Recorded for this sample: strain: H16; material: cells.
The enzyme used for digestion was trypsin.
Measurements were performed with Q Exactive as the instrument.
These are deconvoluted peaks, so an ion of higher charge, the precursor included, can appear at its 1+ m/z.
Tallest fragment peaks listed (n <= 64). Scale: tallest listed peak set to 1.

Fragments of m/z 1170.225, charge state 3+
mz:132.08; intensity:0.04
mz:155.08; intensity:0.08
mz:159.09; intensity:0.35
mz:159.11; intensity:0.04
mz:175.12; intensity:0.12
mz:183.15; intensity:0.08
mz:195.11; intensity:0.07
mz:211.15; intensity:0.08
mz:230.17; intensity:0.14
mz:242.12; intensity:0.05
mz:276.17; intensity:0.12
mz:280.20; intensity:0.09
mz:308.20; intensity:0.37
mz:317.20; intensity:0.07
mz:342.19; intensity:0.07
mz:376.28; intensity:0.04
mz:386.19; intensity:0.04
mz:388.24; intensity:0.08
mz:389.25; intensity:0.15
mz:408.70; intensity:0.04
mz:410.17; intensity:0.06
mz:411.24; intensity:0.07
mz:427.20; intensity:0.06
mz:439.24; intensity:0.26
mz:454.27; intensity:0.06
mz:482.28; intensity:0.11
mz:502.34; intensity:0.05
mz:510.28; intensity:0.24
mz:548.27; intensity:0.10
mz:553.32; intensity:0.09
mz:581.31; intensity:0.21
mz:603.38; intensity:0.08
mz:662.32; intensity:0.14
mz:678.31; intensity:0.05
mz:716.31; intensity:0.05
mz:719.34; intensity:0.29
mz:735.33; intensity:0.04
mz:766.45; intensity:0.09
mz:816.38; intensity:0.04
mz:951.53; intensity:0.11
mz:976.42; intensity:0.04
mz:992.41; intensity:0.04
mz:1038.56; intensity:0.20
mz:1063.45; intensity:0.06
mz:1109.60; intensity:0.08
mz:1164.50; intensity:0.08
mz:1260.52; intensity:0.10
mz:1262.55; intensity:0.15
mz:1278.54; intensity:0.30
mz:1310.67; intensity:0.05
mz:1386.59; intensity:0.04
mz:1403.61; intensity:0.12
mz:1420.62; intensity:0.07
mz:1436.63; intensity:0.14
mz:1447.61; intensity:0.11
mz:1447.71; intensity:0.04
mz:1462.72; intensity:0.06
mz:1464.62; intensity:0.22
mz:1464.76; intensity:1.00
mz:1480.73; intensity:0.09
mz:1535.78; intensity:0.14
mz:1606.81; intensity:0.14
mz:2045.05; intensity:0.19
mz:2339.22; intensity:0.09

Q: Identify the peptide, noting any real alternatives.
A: [TMT6plex]-SAC[Carbamidomethyl]NGP[Oxidation]C[Carbamidomethyl]ATNWPPLMAAPGSNASGQYTIITR (strong)

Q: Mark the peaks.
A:
y1 +R	175.12
y2 +T	276.17
y3 +I	389.25
y4 +I	502.34
y5 +T	603.38
y6 +Y	766.45
y8 +GQ	951.53
y9 +S	1038.56
y10 +A	1109.60
y12 +SN	1310.67
y14 +PG	1464.76
y15 +A	1535.78
y16 +A	1606.81
y20	2045.05
b1 +[TMT6plex]-S	317.20
b2 +A	388.24
b3 +C[Carbamidomethyl]	548.27
b4 +N	662.32
b5 +G	719.34
b7 +P[Oxidation]C[Carbamidomethyl]	992.41
b8 +A	1063.45
b9 +T	1164.50
b10 +N	1278.54
b11 +W	1464.62
y7-NH3^2	439.24
y14-NH3	1447.71
b10-H2O	1260.52
b11-NH3	1447.61
a11	1436.63
int(PG)	155.08
int(PL-CO)	183.15
int(PP)	195.11
int(PL)	211.15
int(PGS)	242.12
int(PPL)	308.20
int(PLM)	342.19
int(PGSNA)	427.20
int(PPLMA)	510.28
int(PPLMAA)	581.31
imm(W)	159.09
cleaved tag	230.17

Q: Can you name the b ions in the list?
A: b1, b2, b3, b4, b5, b7, b8, b9, b10 and b11.

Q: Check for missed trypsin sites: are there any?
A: No site was missed.

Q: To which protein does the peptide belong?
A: Lipoprotein (E6A55_17595, A0AAE5ZG54), residues 81 to 111 (other genes whose proteins hold it: 1).